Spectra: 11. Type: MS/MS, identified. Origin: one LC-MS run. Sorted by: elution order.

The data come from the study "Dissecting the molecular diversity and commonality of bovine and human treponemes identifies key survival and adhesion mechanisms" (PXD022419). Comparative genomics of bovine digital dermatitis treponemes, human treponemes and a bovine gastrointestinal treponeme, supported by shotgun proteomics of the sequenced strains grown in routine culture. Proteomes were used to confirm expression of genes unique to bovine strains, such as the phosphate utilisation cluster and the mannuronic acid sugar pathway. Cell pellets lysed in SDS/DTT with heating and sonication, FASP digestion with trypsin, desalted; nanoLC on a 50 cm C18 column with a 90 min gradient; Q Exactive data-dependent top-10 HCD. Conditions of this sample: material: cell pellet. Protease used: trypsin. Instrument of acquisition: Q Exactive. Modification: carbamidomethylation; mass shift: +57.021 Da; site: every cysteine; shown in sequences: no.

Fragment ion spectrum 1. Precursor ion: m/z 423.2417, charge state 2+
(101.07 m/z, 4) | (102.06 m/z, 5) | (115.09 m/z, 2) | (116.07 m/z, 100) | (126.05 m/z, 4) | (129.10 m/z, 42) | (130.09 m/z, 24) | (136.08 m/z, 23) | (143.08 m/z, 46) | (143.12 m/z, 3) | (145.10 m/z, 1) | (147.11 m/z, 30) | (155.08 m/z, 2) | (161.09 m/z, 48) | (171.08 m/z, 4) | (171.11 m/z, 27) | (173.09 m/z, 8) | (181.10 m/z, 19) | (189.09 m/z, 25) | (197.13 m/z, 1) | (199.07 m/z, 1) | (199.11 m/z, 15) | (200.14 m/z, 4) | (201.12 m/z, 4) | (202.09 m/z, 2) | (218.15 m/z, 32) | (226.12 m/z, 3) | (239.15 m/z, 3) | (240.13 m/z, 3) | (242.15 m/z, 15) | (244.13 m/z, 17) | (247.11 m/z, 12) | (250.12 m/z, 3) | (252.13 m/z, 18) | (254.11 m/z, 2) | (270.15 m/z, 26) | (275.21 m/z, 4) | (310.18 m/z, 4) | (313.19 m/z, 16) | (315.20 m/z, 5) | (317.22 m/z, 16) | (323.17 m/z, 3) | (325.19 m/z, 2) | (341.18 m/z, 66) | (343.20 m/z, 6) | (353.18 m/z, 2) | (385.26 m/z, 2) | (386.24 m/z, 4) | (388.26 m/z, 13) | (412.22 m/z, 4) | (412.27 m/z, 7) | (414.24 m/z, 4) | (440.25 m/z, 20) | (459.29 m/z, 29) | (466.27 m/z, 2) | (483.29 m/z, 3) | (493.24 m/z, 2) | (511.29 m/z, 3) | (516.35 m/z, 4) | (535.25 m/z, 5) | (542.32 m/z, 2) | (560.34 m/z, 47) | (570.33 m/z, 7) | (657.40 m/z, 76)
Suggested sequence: STPTAAVAK
P(correct): 0.99
Identified fragments:
129.10	y1-H2O
130.09	y1-NH3
147.11	y1
161.09	a2
171.08	b2-H2O
189.09	b2
200.14	y2-H2O
201.12	y2-NH3
218.15	y2
226.12	int TAA-H2O
242.15	int AAV
244.13	int TAA
252.13	int PTA-H2O
270.15	int PTA
313.19	int AAVA
317.22	y3
341.18	int PTAA
343.20	int TAAV
388.26	y4
414.24	precursor-H2O(2+)
440.25	int PTAAV
459.29	y5
511.29	int PTAAVA
560.34	y6
657.40	y7

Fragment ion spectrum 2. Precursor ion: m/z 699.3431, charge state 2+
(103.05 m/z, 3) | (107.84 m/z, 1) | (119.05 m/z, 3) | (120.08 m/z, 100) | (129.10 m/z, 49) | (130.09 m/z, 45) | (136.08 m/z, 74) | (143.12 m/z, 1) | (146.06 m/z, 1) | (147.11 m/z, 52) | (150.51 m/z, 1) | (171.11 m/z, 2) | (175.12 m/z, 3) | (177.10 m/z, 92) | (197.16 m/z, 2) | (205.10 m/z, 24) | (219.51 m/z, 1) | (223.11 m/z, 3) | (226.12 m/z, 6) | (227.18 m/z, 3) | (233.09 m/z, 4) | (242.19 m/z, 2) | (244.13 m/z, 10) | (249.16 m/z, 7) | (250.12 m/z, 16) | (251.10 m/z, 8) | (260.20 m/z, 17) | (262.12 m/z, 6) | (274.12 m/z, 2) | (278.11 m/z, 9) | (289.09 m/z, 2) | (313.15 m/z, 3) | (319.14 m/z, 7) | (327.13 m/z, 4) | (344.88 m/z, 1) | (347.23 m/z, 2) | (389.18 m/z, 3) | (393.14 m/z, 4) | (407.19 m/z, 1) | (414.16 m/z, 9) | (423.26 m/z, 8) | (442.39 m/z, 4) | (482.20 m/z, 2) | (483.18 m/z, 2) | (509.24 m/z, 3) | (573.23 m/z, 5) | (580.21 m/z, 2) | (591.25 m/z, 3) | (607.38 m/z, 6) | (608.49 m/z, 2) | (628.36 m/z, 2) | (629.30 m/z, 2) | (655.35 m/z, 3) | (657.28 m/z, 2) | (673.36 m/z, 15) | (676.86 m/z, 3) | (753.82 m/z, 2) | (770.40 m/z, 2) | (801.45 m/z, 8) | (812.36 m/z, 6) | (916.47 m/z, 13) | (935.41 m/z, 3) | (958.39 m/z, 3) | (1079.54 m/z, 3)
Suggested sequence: GFNYDKSYYIK
P(correct): 0.99
Identified fragments:
120.08	imm(F)
129.10	y1-H2O
130.09	y1-NH3
136.08	imm(Y)
147.11	y1
177.10	a2
205.10	b2
223.11	int SY-CO
233.09	int SY-H2O
242.19	y2-H2O
244.13	int DK
250.12	int NY-CO
251.10	int SY
260.20	y2
262.12	int FN
278.11	int NY
319.14	b3
327.13	int YY
393.14	int NYD
414.16	int SYY
423.26	y3
482.20	b4
580.21	b5-NH3
655.35	y5-H2O
673.36	y5
801.45	y6
812.36	b7
916.47	y7
958.39	b8-NH3
1079.54	y8

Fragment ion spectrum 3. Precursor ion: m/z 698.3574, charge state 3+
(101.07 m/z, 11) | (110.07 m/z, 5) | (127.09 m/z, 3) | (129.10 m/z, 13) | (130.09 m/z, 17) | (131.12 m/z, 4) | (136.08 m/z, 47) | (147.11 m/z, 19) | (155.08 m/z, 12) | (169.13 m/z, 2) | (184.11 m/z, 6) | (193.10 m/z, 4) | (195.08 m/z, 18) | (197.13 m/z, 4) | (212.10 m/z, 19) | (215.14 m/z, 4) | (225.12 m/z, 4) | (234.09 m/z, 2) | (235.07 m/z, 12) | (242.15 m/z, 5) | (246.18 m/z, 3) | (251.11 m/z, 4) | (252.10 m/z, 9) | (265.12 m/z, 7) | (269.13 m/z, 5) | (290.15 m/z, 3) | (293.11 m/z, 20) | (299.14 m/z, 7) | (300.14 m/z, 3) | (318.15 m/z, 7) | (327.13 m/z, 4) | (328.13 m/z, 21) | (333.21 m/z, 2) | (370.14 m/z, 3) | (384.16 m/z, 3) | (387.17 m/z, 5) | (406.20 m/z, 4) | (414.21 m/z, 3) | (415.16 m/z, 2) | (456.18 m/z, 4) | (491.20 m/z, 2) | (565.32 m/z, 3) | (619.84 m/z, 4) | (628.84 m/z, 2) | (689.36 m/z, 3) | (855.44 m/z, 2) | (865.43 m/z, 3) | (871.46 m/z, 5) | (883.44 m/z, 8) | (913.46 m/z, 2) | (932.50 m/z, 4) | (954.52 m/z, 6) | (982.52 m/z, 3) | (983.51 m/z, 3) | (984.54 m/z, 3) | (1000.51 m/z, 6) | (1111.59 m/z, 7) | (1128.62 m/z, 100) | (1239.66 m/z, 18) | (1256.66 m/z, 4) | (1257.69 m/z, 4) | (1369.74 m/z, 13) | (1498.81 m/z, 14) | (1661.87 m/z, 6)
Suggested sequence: NPGYYELQPVSRPAGMSVK
P(correct): 0.99
Identified fragments:
101.07	imm(Q)
127.09	int PG-CO
129.10	y1-H2O
130.09	y1-NH3
136.08	imm(Y)
147.11	y1
155.08	int PG
169.13	int PV-CO
184.11	a2
195.08	b2-NH3
197.13	int PV
212.10	b2
242.15	int LQ
246.18	y2
251.11	b3-H2O
252.10	b3-NH3
265.12	int YE-CO
269.13	b3
293.11	int YE
299.14	int YY-CO
318.15	int PGY
327.13	int YY
333.21	y3
384.16	int GYY
406.20	int YEL
415.16	b4-NH3
456.18	int YYE
619.84	y12-H2O(2+)
628.84	y12(2+)
689.36	y7
932.50	y9
1111.59	y11-NH3
1128.62	y11
1239.66	y12-NH3
1498.81	y14
1661.87	y15

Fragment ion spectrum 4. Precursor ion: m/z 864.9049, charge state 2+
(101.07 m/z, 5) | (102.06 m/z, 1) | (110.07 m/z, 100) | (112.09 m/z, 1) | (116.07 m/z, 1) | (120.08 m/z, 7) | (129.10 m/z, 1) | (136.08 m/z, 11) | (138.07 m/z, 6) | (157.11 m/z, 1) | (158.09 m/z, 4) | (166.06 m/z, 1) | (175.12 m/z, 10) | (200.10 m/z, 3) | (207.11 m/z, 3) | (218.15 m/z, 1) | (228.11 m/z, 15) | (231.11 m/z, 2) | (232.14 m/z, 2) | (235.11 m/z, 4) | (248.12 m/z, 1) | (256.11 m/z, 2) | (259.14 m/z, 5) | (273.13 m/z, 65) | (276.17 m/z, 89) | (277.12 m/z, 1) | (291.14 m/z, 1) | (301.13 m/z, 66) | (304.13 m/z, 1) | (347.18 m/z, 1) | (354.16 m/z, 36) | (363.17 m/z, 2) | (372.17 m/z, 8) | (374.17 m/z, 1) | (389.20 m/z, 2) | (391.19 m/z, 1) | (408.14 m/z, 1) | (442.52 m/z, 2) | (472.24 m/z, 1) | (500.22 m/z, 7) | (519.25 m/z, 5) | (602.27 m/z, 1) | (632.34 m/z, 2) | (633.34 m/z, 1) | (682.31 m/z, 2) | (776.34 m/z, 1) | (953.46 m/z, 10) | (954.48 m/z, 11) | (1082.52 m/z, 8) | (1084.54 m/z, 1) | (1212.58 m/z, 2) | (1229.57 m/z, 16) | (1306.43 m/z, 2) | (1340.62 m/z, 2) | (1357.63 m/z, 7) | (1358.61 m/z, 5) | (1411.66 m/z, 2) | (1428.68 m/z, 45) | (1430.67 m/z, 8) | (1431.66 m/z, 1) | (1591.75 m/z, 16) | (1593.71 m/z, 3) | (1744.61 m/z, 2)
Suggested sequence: HYAQFESSFLGADTR
P(correct): 0.99
Identified fragments:
101.07	imm(Q)
102.06	imm(E)
110.07	imm(H)
112.09	imm(R-NH3)
120.08	imm(F)
136.08	imm(Y)
157.11	y1-H2O
158.09	y1-NH3
175.12	y1
200.10	int AQ
207.11	int YA-CO
235.11	int YA
259.14	y2-NH3
273.13	a2
276.17	y2
277.12	int FE
301.13	b2
347.18	int AQF
354.16	b3-H2O
363.17	int YAQ
372.17	b3
374.17	y3-NH3
391.19	y3
472.24	a4
500.22	b4
519.25	y5
632.34	y6
776.34	b6
953.46	y9
1082.52	y10
1229.57	y11
1340.62	y12-NH3
1357.63	y12
1411.66	y13-NH3
1428.68	y13
1591.75	y14

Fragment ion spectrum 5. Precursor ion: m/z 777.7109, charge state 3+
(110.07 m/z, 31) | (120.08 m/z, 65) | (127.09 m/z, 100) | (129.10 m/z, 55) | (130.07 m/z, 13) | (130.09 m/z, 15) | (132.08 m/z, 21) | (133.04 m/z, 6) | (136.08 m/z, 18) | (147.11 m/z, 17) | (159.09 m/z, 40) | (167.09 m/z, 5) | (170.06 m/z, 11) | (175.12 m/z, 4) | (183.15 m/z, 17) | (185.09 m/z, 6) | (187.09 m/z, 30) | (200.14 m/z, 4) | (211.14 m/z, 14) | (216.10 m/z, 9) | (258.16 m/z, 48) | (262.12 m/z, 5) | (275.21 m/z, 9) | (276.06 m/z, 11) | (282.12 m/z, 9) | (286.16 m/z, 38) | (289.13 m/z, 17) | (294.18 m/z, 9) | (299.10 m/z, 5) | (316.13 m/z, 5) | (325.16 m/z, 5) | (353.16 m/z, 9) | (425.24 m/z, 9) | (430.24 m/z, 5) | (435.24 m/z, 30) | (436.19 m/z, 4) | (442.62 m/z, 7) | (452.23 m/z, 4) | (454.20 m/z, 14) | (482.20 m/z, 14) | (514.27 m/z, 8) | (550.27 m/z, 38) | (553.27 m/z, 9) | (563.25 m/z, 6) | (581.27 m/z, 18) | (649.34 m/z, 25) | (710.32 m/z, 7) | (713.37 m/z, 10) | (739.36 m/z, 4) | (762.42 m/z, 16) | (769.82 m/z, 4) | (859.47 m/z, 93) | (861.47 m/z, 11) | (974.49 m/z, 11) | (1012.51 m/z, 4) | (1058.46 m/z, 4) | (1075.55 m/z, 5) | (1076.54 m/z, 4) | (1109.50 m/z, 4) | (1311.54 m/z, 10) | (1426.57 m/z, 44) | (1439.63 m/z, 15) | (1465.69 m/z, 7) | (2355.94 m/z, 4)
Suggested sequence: VWEASGHVENFTDPLVDCKK
P(correct): 0.95
Identified fragments:
110.07	imm(H)
120.08	imm(F)
129.10	y1-H2O
130.09	y1-NH3
133.04	imm(C(cam))
147.11	y1
159.09	imm(W)
183.15	int PL-CO
211.14	int PL
258.16	a2
262.12	int NF
275.21	y2
276.06	int DC
282.12	int SGH
286.16	b2
289.13	int CK
316.13	int WE
353.16	int ASGH
425.24	int DPLV
430.24	y7(2+)
435.24	y3
550.27	y4
649.34	y5
762.42	y6
859.47	y7
974.49	y8
1075.55	y9
1109.50	b10
1465.69	y12

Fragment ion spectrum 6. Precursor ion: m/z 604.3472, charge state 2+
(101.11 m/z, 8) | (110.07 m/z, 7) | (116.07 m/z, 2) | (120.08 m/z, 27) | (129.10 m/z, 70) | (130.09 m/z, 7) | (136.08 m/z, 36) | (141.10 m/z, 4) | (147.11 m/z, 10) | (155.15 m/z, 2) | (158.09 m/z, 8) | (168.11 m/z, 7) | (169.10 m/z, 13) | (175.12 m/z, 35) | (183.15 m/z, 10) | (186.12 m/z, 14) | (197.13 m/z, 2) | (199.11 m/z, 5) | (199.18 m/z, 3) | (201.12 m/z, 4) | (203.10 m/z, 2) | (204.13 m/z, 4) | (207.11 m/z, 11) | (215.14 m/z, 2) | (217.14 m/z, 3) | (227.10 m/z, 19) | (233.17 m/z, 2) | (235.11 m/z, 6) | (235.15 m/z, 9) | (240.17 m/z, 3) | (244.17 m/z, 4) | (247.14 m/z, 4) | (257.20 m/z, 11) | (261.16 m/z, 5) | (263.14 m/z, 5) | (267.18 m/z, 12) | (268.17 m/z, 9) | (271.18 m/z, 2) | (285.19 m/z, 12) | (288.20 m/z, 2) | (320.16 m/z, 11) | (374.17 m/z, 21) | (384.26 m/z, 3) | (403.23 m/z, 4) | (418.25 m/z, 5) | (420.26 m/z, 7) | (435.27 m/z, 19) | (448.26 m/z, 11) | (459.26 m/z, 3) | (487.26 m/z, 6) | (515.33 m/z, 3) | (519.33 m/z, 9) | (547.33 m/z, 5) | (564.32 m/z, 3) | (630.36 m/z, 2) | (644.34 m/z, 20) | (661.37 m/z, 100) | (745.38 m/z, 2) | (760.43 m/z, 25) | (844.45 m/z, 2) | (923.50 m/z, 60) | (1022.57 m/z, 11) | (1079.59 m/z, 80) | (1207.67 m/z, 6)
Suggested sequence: KGVYVPEFLR
P(correct): 0.99
Identified fragments:
101.11	a1
120.08	imm(F)
136.08	imm(Y)
158.09	y1-NH3
168.11	b2-H2O
169.10	b2-NH3
175.12	y1
186.12	b2
197.13	int VP
199.11	int PE-CO
227.10	int PE
233.17	int FL-CO
235.15	int VY-CO
257.20	a3
261.16	int FL
263.14	int VY
267.18	b3-H2O
268.17	b3-NH3
271.18	y2-NH3
285.19	b3
288.20	y2
320.16	int GVY
374.17	int PEF
418.25	y3-NH3
420.26	a4
435.27	y3
448.26	b4
459.26	int VYVP
487.26	int PEFL
519.33	a5
547.33	b5
564.32	y4
644.34	y5-NH3
661.37	y5
760.43	y6
923.50	y7
1022.57	y8
1079.59	y9

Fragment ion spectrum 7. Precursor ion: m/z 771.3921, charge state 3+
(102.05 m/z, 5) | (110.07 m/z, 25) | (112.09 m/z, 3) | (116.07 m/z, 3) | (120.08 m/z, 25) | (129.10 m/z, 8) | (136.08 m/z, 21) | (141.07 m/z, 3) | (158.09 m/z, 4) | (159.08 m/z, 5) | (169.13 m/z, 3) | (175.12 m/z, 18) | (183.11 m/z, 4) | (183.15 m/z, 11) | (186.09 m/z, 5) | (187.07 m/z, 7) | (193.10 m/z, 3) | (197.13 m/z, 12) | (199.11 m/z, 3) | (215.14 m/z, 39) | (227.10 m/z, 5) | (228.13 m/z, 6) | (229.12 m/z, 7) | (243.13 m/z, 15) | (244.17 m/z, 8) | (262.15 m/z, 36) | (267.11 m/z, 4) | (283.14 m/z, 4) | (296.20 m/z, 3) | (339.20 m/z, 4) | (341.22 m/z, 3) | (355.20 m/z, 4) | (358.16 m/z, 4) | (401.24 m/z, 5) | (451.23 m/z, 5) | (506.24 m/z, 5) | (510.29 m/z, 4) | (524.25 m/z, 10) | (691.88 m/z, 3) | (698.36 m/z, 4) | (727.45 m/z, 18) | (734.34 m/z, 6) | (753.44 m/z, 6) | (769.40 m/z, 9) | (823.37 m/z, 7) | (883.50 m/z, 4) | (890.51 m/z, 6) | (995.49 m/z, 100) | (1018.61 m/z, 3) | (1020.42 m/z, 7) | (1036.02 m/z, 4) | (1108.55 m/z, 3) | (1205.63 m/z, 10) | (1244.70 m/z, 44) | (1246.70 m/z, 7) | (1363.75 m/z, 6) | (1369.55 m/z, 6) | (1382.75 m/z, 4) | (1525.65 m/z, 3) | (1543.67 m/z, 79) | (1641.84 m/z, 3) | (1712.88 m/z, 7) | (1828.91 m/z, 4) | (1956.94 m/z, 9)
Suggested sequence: ELLEDAMEHPEKYPQLTIR
P(correct): 0.99
Identified fragments:
102.05	a1
110.07	imm(H)
112.09	imm(R-NH3)
136.08	imm(Y)
158.09	y1-NH3
175.12	y1
215.14	a2
243.13	b2
339.20	int PQL
355.20	int PEK
358.16	int LED
727.45	y6
890.51	y7
1018.61	y8
1244.70	y10
1363.75	y11-H2O
1641.84	y13
1712.88	y14
1956.94	y16
Likely co-fragmented peptide: LDFGSGM[Oxidation]VVANPIPEAHAIDSR [z=3] - b2 229.12, y2 262.15, y6 698.36, y7 769.40, b8 823.37, y9 995.49, y11 1205.63

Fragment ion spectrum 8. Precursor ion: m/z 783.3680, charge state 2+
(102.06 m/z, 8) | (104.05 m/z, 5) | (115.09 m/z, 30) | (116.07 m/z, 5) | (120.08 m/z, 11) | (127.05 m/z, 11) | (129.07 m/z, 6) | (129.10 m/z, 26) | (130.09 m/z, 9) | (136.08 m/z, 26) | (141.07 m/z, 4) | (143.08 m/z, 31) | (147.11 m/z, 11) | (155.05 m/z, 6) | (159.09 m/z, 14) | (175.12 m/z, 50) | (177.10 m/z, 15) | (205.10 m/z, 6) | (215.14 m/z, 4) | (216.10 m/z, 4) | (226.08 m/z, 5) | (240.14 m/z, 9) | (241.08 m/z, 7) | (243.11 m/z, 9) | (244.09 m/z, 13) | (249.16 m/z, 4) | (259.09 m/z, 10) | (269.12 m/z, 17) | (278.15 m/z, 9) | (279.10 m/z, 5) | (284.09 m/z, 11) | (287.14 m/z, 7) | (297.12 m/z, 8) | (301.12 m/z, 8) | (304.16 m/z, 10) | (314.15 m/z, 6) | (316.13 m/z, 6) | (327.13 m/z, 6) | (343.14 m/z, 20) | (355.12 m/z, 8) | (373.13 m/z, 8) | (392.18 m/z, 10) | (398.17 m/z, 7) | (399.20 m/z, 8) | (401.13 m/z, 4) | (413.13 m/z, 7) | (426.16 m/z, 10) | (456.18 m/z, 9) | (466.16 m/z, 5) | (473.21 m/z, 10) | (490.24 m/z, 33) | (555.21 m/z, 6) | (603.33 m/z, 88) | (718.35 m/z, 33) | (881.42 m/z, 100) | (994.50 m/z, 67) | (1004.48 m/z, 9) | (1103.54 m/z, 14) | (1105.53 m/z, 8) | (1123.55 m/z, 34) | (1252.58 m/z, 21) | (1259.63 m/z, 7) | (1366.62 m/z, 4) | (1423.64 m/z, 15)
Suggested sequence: AAGNEEIYDIWER
P(correct): 0.99
Identified fragments:
102.06	imm(E)
115.09	a2
129.07	int AG
136.08	imm(Y)
143.08	b2
159.09	imm(W)
175.12	y1
216.10	int NE-CO
226.08	int NE-H2O
241.08	int EE-H2O
243.11	int AGN
244.09	int NE
259.09	int EE
279.10	int YD
287.14	y2-NH3
297.12	b4-NH3
301.12	int GNE
304.16	y2
314.15	b4
316.13	int WE
355.12	int NEE-H2O
373.13	int NEE
392.18	int IYD
426.16	b5-NH3
473.21	y3-NH3
490.24	y3
555.21	b6-NH3
603.33	y4
718.35	y5
881.42	y6
994.50	y7
1105.53	y8-H2O
1123.55	y8

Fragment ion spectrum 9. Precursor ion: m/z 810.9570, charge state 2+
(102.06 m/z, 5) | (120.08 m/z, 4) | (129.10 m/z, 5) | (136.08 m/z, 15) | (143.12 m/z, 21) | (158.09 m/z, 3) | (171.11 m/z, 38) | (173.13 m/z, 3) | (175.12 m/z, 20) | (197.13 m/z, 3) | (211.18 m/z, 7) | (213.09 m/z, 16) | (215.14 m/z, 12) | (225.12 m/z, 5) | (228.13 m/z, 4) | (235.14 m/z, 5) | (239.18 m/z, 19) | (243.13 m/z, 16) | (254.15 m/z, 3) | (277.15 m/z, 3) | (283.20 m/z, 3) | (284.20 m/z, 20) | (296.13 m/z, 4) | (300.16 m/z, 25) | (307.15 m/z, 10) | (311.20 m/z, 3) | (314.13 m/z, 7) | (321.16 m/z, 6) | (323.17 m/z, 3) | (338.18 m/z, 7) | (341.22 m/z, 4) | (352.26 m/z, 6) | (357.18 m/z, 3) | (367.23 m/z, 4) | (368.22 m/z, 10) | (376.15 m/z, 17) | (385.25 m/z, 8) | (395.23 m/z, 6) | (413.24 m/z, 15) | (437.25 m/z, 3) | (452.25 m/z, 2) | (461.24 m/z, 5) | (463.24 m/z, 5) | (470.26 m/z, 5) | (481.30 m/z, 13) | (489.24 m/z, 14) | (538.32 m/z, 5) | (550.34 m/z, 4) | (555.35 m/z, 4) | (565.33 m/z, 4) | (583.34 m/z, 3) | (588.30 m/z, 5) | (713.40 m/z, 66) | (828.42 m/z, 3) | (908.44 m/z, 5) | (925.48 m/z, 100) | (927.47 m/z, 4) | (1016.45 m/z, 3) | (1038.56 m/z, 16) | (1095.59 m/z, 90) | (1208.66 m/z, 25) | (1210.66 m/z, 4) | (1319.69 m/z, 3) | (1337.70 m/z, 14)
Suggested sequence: LGLELGLPDYLVYR
P(correct): 0.99
Identified fragments:
102.06	imm(E)
136.08	imm(Y)
143.12	a2
158.09	y1-NH3
171.11	b2
175.12	y1
213.09	int PD
215.14	int LE-CO
225.12	int LE-H2O
243.13	int LE
277.15	int YL
284.20	b3
300.16	int GLE
321.16	y2-NH3
338.18	y2
376.15	int PDY
385.25	a4
395.23	b4-H2O
413.24	b4
437.25	y3
463.24	y7(2+)
489.24	int LPDY
550.34	y4
555.35	a6
565.33	b6-H2O
583.34	b6
588.30	int PDYLV
713.40	y5
828.42	y6
908.44	y7-NH3
925.48	y7
1038.56	y8
1095.59	y9
1208.66	y10
1319.69	y11-H2O
1337.70	y11

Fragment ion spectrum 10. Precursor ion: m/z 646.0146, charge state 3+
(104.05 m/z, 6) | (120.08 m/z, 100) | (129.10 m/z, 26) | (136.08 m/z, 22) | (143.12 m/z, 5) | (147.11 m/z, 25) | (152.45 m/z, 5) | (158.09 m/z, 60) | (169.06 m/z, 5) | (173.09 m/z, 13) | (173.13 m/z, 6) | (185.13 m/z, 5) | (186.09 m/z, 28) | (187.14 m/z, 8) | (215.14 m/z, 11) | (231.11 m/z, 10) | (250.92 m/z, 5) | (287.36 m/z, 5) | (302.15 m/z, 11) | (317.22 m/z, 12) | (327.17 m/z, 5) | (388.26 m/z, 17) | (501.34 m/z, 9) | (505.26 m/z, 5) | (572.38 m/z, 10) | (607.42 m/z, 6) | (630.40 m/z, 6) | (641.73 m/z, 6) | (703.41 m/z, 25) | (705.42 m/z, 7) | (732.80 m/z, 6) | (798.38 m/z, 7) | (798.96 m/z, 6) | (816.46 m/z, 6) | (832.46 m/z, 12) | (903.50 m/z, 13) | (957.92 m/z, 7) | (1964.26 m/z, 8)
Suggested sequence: NASGVTLAFTAAEMALAGIK
P(correct): 0.90
Identified fragments:
104.05	imm(M)
120.08	imm(F)
129.10	y1-H2O
147.11	y1
158.09	a2
169.06	b2-NH3
173.09	int TA
185.13	int LA
186.09	b2
187.14	int TL-CO
215.14	int TL
317.22	y3
388.26	y4
501.34	y5
572.38	y6
703.41	y7
832.46	y8
903.50	y9

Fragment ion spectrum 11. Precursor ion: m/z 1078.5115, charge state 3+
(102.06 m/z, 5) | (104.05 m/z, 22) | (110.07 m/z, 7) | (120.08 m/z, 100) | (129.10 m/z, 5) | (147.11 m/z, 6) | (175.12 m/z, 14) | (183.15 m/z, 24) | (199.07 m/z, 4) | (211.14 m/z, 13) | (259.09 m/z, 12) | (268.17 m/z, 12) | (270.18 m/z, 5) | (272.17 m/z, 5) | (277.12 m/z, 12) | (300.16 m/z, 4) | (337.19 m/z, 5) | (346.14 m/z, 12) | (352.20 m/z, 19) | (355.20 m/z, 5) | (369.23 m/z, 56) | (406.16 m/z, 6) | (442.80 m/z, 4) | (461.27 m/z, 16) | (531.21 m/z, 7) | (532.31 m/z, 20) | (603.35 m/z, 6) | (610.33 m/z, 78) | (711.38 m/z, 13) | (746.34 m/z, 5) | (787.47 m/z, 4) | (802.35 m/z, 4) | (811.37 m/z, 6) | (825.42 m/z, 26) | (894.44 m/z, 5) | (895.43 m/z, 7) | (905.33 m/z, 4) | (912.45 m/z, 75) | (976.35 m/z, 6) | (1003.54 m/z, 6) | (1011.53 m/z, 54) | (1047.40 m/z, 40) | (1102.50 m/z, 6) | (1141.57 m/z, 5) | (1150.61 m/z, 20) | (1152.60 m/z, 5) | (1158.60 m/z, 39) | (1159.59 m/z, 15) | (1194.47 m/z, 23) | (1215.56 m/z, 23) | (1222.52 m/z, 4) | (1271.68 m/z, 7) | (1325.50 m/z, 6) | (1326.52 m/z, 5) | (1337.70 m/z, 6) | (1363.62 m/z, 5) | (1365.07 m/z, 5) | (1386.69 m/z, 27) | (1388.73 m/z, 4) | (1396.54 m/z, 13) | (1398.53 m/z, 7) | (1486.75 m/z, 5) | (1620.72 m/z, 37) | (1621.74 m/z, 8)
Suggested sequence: FDMHMQDAAFMAPLGSFSVFTDALAAGGSIK
P(correct): 0.90
Identified fragments:
104.05	imm(M)
110.07	imm(H)
120.08	imm(F)
129.10	y1-H2O
147.11	y1
268.17	int PLG
300.16	int DAL
355.20	int PLGS
461.27	y5
531.21	b4
532.31	y6
603.35	y7
787.47	y9
905.33	b7
976.35	b8
1003.54	y11
1011.53	y21-H2O(2+)
1047.40	b9
1150.61	y12
1194.47	b10
1325.50	b11
1396.54	b12